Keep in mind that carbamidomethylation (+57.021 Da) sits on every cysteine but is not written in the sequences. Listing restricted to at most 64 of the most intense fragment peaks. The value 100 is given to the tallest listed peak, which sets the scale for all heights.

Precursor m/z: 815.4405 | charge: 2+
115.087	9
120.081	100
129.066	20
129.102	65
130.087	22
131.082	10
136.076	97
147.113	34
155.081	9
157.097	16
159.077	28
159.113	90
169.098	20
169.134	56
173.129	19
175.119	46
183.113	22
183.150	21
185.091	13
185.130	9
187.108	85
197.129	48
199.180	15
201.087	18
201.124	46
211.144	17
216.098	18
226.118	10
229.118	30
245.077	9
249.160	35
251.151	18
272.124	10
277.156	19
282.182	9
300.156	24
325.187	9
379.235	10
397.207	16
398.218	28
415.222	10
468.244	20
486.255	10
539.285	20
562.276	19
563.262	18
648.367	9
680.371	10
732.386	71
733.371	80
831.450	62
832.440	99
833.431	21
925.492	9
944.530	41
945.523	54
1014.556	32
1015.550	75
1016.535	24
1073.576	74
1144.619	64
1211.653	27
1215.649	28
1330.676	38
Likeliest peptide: SVLDAAQ(deam)IVGLNCLR
Estimated confidence: 90%
Other candidates: SVLDAAQIVGLN(deam)CLR, probability 10%
Mods: deamidation on Q7
Chemical formula: C69H120N20O23S
Monoisotopic mass: 1628.8556 Da
Mass error: +6.7 ppm
Backbone bonds with an ion: 10 of 14
Protein's organism: Homo sapiens
Measured neutral mass: 1628.866 Da
Order not shown by the fragments: S1-V2, G10-L11, N12-L14
Assigned peaks under the best match:
115.087	9 <unassigned>
120.081	100 <unassigned>
129.066	20 <unassigned>
129.102	65 <unassigned>
130.087	22 <unassigned>
131.082	10 <unassigned>
136.076	97 <unassigned>
147.113	34 <unassigned>
155.081	9 <unassigned>
157.097	16 <unassigned>
159.077	28 <unassigned>
159.113	90 <a2>
169.098	20 <b2-H2O>
169.134	56 <unassigned>
173.129	19 <unassigned>
175.119	46 <y1>
183.113	22 <unassigned>
183.150	21 <unassigned>
185.091	13 <unassigned>
185.130	9 <unassigned>
187.108	85 <b2>
197.129	48 <unassigned>
199.180	15 <unassigned>
201.087	18 <unassigned>
201.124	46 <unassigned>
211.144	17 <unassigned>
216.098	18 <unassigned>
226.118	10 <unassigned>
229.118	30 <unassigned>
245.077	9 <unassigned>
249.160	35 <unassigned>
251.151	18 <unassigned>
272.124	10 <int. AAQ(deam)>
277.156	19 <unassigned>
282.182	9 <b3-H2O>
300.156	24 <int. LDA>
325.187	9 <unassigned>
379.235	10 <unassigned>
397.207	16 <b4-H2O>
398.218	28 <unassigned>
415.222	10 <b4>
468.244	20 <b5-H2O>
486.255	10 <b5>
539.285	20 <b6-H2O>
562.276	19 <y4>
563.262	18 <unassigned>
648.367	9 <unassigned>
680.371	10 <unassigned>
732.386	71 <y6>
733.371	80 <unassigned>
831.450	62 <y7>
832.440	99 <unassigned>
833.431	21 <unassigned>
925.492	9 <unassigned>
944.530	41 <y8>
945.523	54 <unassigned>
1014.556	32 <unassigned>
1015.550	75 <unassigned>
1016.535	24 <unassigned>
1073.576	74 <y9>
1144.619	64 <y10>
1211.653	27 <unassigned>
1215.649	28 <y11>
1330.676	38 <y12>

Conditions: Taxon: Homo sapiens. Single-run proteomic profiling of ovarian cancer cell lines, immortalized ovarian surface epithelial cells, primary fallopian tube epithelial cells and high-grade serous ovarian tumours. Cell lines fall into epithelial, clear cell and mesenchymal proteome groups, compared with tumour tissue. Proteins were cut into peptides with trypsin. Spectra were acquired by HCD fragmentation.